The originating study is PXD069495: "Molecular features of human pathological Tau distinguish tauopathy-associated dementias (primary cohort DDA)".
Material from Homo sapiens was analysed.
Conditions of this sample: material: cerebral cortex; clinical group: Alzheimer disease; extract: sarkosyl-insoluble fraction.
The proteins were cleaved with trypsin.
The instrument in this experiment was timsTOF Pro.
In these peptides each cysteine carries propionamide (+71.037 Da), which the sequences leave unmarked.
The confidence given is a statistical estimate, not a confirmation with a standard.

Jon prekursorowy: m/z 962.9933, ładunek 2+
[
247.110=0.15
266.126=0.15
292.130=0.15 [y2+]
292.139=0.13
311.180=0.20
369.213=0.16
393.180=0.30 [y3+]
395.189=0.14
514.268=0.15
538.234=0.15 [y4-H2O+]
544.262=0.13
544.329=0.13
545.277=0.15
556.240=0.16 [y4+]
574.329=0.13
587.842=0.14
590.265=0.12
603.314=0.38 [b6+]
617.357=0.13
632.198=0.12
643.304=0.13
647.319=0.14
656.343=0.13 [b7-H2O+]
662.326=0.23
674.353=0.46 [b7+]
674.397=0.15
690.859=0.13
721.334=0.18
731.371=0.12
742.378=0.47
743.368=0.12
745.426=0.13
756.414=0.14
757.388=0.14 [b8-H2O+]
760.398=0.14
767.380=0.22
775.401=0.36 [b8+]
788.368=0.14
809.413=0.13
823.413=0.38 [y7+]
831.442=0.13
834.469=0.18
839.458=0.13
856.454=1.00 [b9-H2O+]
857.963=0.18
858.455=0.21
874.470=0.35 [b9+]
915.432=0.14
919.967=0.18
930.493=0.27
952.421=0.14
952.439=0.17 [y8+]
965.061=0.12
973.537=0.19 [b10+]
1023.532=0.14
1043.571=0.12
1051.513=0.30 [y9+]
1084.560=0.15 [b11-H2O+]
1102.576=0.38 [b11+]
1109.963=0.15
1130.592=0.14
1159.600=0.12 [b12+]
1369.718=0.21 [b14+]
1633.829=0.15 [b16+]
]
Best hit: LGDFGLATVVEGPLYTVC (99%)
PTMs: only the fixed ones | Elemental formula: C88H137N19O27S | Error: +3.6 ppm | Matched intensity: 45% | Bond coverage: 10 of 17 | Species: Homo sapiens